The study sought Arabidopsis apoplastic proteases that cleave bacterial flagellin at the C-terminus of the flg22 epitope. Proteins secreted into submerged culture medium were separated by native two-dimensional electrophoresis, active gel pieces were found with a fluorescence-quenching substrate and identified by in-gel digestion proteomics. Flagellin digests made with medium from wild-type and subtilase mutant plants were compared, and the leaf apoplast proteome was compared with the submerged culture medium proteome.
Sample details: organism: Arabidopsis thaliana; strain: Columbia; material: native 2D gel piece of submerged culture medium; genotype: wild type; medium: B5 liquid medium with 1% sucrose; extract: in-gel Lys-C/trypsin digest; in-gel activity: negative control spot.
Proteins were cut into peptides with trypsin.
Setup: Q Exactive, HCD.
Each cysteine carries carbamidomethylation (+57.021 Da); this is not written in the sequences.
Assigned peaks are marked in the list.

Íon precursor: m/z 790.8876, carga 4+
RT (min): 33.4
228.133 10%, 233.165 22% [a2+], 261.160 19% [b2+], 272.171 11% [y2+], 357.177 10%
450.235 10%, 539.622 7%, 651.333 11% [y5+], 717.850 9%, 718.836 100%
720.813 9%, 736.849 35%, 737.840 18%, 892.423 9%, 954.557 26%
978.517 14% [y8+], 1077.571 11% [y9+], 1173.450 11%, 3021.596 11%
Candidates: {"FLIFASDGLWEQM[+15.9949]SNQEAVDIVQNHPR": 0.60, "something else": 0.40}
Neutral mass: 3159.521 Da